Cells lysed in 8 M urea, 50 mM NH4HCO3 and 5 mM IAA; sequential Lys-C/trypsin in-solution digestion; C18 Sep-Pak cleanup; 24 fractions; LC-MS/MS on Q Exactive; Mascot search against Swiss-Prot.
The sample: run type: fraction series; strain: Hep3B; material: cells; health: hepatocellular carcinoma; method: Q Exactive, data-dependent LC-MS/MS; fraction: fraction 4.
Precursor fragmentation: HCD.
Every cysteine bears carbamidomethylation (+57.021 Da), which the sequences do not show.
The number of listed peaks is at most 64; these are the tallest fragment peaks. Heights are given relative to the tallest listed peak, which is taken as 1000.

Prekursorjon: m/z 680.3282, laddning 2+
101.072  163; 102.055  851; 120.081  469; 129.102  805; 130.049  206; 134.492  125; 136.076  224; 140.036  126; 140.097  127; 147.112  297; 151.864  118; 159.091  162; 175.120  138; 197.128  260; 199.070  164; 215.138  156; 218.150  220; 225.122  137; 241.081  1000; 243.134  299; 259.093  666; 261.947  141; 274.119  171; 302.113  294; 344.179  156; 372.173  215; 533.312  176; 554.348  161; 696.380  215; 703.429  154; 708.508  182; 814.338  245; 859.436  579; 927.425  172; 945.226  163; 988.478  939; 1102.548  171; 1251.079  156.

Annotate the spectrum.
147.112: y1
218.150: y2
533.312: y5
696.380: y6
859.436: y7
988.478: y8
130.049: b1
259.093: b2
372.173: b3
129.102: y1-18
241.081: b2-18
102.055: a1
344.179: a3
215.138: internal EI-28
225.122: internal EI-18
243.134: internal EI
136.076: Y immonium

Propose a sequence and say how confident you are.
(+42.01)-SEIEYYAMLAK (confidence 99%)

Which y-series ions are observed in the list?
y1, y2, y5, y6, y7 and y8.

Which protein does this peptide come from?
Large ribosomal subunit protein eL30 (RPL30, P62888), residues 58 to 68.

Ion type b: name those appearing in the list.
b1, b2 and b3.